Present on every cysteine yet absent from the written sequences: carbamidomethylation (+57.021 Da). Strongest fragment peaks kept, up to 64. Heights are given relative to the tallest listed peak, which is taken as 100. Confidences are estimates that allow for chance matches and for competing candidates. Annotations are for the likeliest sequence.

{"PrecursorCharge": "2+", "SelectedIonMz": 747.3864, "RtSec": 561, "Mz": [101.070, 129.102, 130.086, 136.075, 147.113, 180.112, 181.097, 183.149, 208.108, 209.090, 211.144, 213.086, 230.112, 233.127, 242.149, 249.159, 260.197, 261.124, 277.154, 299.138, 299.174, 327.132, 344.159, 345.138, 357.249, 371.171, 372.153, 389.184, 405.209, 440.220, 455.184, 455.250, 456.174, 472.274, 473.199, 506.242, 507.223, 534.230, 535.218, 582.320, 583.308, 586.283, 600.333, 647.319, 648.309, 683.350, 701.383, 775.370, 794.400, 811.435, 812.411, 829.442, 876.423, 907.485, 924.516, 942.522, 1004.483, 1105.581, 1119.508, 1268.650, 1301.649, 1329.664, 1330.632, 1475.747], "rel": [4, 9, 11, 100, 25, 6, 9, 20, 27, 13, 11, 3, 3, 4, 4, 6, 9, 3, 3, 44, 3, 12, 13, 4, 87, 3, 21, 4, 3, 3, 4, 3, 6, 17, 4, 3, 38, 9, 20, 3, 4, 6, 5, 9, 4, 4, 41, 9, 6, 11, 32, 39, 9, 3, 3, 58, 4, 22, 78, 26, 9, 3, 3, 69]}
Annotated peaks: 147.113 [y1 +K], 260.197 [y2 +I], 357.249 [y3 +P], 472.274 [y4 +D], 600.333 [y5 +Q], 701.383 [y6 +T], 829.442 [y7 +Q], 942.522 [y8 +L], 1105.581 [y9 +Y], 1268.650 [y10 +Y], 683.350 [y11 2+ +P], 389.184 [b3 +QPY], 129.102 [y1-H2O], 130.086 [y1-NH3], 455.250 [y4-NH3], 582.320 [y5-H2O], 583.308 [y5-NH3], 811.435 [y7-H2O], 812.411 [y7-NH3], 924.516 [y8-H2O], 208.108 [b2-H2O], 209.090 [b2-NH3], 371.171 [b3-H2O], 372.153 [b3-NH3], 534.230 [b4-H2O], 535.218 [b4-NH3], 647.319 [b5-H2O], 648.309 [b5-NH3], 775.370 [b6-H2O], 876.423 [b7-H2O], 1004.483 [b8-H2O], 1119.508 [b9-H2O], 1330.632 [b11-NH3], 101.070 [a1], 183.149 [internal PI-CO], 211.144 [internal PI], 213.086 [internal DP], 230.112 [internal QT], 233.127 [internal PY-CO], 242.149 [internal LQ], 249.159 [internal YL-CO], 261.124 [internal PY], 277.154 [internal YL], 299.138 [internal YY-CO], 327.132 [internal YY], 345.138 [internal TQD], 405.209 [internal YLQ], 440.220 [internal YYL], 473.199 [internal QTQD], 136.075 [immonium Y]
First choice: QPYYLQTQDPIK 0.99
PTMs: none | Theoretical neutral mass: 1492.7562 Da | Explained intensity: 83% | Backbone bonds with an ion: 11 of 11 | Order taken from the database: none

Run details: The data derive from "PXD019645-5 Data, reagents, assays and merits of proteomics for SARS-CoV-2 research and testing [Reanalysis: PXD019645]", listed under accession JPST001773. Proteins were proteolysed with trypsin. The spectra were recorded on Orbitrap Fusion Lumos.